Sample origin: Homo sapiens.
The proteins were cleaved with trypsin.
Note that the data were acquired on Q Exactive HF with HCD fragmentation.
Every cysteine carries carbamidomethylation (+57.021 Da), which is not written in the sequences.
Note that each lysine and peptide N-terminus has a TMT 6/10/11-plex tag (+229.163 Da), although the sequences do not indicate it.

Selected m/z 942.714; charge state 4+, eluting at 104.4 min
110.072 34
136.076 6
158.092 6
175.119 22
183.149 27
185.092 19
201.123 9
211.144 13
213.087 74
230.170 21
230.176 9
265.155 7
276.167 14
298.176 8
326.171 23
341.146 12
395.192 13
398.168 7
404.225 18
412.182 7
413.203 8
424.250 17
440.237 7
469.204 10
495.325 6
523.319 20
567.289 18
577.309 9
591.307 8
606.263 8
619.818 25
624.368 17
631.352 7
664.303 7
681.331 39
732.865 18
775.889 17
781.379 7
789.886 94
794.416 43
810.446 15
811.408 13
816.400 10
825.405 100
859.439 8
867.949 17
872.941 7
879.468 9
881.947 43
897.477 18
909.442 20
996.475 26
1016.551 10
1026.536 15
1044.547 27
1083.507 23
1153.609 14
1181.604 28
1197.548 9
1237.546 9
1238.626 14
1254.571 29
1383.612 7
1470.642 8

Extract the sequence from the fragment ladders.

The uncharged mass of the precursor at m/z 942.714 (4+) is 3766.827 Da.

y series | from C-terminus | start H2O + H+ (19.018):
y1 175.119: +156.101 = R
y2 276.167: +101.048 = T
y3 404.225: +128.058 = Q
y4 567.289: +163.064 = Y
y5 681.331: +114.042 = N
y6 794.416: +113.085 = L/I
y7 909.442: +115.026 = D
y8 996.475: +87.033 = S
y9 1083.507: +87.032 = S
y10 1197.548: +114.041 = N
y11 1254.571: +57.023 = G
y12 1383.612: +129.041 = E
y13 1470.642: +87.030 = S
Step from the last y ion to MH+: 2297.19 = residues not identified by this step

b-ion ladder, read starting at the N-terminus, from a single proton (1.007):
b2 424.250: +423.243 = a gap (could be G + H, after taking off the terminal +229.16, in either order)
b3 523.319: +99.069 = V
b4 624.368: +101.049 = T
b5 810.446: +186.078 = W
b6 897.477: +87.031 = S
b7 1044.547: +147.070 = F
b8 1181.604: +137.057 = H
b9 1238.626: +57.022 = G

Across the two ladders, b 1238.626 to the complement of y 1470.642: 1059.57 = residues not identified by this step

These singly charged ions give only part of the sequence: [423.243 Da]VTWSFHG[1059.57 Da]SEGNSSDLNYQTR. Each L may be isoleucine.

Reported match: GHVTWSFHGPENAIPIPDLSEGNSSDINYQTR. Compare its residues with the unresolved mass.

- [TMT6plex]-GH: calculated 423.243, observed 423.243
- PENAIPIPDL: calculated 1059.560, observed 1059.57
Total: 3766.818 Da calculated, 3766.827 Da from the precursor.

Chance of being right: 0.99
Peaks accounted for: 110.072 -> imm(H); 136.076 -> imm(Y); 158.092 -> y1-NH3; 175.119 -> y1; 183.149 -> int. IP-CO; 185.092 -> int. PD-CO; 201.123 -> int. VT; 211.144 -> int. IP; 213.087 -> int. PD; 230.170 -> intact tag; 276.167 -> y2; 326.171 -> int. IPD; 341.146 -> int. PEN; 398.168 -> int. GPEN; 404.225 -> y3; 412.182 -> int. PENA; 413.203 -> int. PDLS; 424.250 -> b2; 440.237 -> b6-H2O++; 495.325 -> a3; 523.319 -> b3; 567.289 -> y4; 591.307 -> b8++; 619.818 -> b9++; 624.368 -> b4; 664.303 -> y5-NH3; 681.331 -> y5; 732.865 -> b11++; 781.379 -> b12-NH3++; 789.886 -> b12++; 794.416 -> y6; 810.446 -> b5; 816.400 -> b13-H2O++; 825.405 -> b13++; 872.941 -> b14-H2O++; 879.468 -> b6-H2O; 881.947 -> b14++; 897.477 -> b6; 909.442 -> y7; 996.475 -> y8; 1016.551 -> a7; 1026.536 -> b7-H2O; 1044.547 -> b7; 1083.507 -> y9; 1153.609 -> a8; 1181.604 -> b8; 1197.548 -> y10; 1237.546 -> y11-NH3; 1238.626 -> b9; 1254.571 -> y11; 1383.612 -> y12; 1470.642 -> y13